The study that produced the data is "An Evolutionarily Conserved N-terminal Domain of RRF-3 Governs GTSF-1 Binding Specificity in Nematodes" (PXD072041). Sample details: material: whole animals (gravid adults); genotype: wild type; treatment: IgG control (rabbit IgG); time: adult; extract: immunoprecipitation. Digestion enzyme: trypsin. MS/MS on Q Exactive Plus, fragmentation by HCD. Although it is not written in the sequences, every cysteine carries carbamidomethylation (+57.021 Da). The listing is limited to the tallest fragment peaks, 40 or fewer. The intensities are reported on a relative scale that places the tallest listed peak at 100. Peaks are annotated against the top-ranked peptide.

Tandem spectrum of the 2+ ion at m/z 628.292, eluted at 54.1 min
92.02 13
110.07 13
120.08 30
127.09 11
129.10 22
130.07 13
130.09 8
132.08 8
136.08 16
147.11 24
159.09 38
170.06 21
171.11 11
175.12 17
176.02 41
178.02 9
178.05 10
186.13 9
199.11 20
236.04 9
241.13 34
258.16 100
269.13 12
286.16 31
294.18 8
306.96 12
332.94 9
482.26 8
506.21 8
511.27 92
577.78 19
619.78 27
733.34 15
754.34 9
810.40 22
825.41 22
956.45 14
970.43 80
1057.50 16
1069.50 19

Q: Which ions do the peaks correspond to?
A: 258.16 = a2; 970.43 = y8; 159.09 = immonium W; 286.16 = b2; 120.08 = immonium F; 619.78 = p-NH3++; 147.11 = y1; 129.10 = y1-H2O; 810.40 = y7; 1069.50 = y9; 294.18 = y2; 130.09 = y1-NH3; 482.26 = y4

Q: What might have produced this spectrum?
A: WVCAQESTFK
Posterior probability: 0.99
Runners-up: none in contention